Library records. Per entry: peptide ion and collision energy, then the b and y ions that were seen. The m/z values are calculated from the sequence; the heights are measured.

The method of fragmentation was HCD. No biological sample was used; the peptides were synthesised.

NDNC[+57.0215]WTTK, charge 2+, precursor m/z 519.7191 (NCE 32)
```
147.113/98 y1
230.077/66 b2
248.160/55 y2
349.208/86 y3
535.287/53 y4
695.318/68 y5
809.361/100 y6
924.388/47 y7
```

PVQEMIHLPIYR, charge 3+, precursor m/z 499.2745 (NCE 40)
```
175.119/88 y1
197.128/32 b2
274.663/9 y4^2
325.187/24 b3
338.182/9 y2
418.210/11 b7^2
454.230/27 b4
548.319/100 y4
585.270/23 b5
661.403/31 y5
698.354/9 b6
798.462/34 y6
911.546/9 y7
```

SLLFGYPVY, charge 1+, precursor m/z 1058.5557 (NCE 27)
```
182.081/1 y1
201.123/6 b2
281.150/4 y2
314.207/14 b3
378.202/100 y3
461.276/4 b4
518.297/16 b5
541.266/17 y4
598.287/2 y5
681.361/19 b6
745.356/4 y6
778.413/3 b7
858.440/1 y7
877.482/2 b8
```

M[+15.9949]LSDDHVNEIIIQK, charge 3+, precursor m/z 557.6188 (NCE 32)
```
147.113/37 y1
251.173/3 y4^2
261.127/23 b2
275.171/42 y2
348.159/3 b3
358.139/11 b6^2
388.255/52 y3
407.674/2 b7^2
501.340/45 y4
529.216/10 b9^2
547.322/19 y9^2
578.213/11 b5
604.835/19 y10^2
614.424/19 y5
662.349/11 y11^2
705.865/100 y12^2
715.272/8 b6
743.466/12 y6
762.407/18 y13^2
857.509/50 y7
956.578/18 y8
1057.426/10 b9
1093.636/3 y9
1170.510/8 b10
1283.594/4 b11
```

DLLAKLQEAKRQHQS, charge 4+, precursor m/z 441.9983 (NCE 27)
```
106.050/9 y1
229.118/17 b2
234.108/1 y2
342.202/1 b3
413.239/1 b4
427.733/3 y7^2
451.585/10 y11^3
475.264/38 y12^3
512.958/100 y13^3
550.653/2 y14^3
553.981/1 b14^3
556.284/4 y9^2
612.826/14 y10^2
676.873/11 y11^2
712.392/7 y12^2
```

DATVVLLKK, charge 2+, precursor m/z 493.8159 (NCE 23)
```
147.113/54 y1
187.071/47 b2
275.208/20 y2
288.119/50 b3
387.187/21 b4
388.292/11 y3
400.784/100 y7^2
436.302/35 y8^2
486.256/25 b5
501.376/27 y4
599.340/16 b6
600.444/81 y5
699.513/53 y6
712.424/11 b7
800.560/50 y7
```

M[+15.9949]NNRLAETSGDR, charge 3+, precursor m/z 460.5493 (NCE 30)
```
175.119/41 y1
266.618/19 b4^2
323.160/11 b5^2
347.167/38 y3
423.200/20 b7^2
434.199/100 y4
532.230/23 b4
535.247/94 y5
559.781/29 y10^2
616.803/45 y11^2
645.314/23 b5
664.290/61 y6
716.351/26 b6
735.327/23 y7
845.393/16 b7
```

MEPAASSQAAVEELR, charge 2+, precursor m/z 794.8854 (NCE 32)
```
175.119/10 y1
261.090/24 b2
288.203/14 y2
358.143/4 b3
417.246/10 y3
429.180/3 b4
500.217/5 b5
546.288/16 y4
587.249/3 b6
645.357/17 y5
664.844/100 y13^2
716.394/29 y6
787.431/40 y7
915.489/21 y8
1002.521/40 y9
1089.553/67 y10
1160.591/51 y11
1231.628/21 y12
1328.680/33 y13
```

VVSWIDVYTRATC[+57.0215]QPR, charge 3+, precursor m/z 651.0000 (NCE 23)
```
175.119/1 y1
199.144/21 b2
272.172/1 y2
286.176/4 b3
444.727/1 y7^2
472.255/1 b4
495.251/1 y8^2
560.261/1 y4
576.783/3 y9^2
626.317/3 y10^2
645.846/1 b11^2
661.309/1 y5
683.830/14 y11^2
696.370/1 b12^2
700.366/1 b6
732.346/1 y6
740.372/21 y12^2
833.412/12 y13^2
876.928/100 y14^2
926.462/5 y15^2
```

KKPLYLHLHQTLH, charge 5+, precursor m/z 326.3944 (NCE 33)
```
129.102/23 b2^2
156.077/100 y1
185.608/1 y3^2
257.197/1 b2
269.161/14 y2
295.828/1 y7^3
318.167/6 y5^2
333.523/1 y8^3
370.208/11 y3
374.709/2 y6^2
443.238/5 y7^2
457.923/1 y11^3
498.267/2 y4
499.780/2 y8^2
581.312/1 y9^2
635.326/3 y5
637.854/1 y10^2
686.380/1 y11^2
748.410/1 y6
885.469/1 y7
```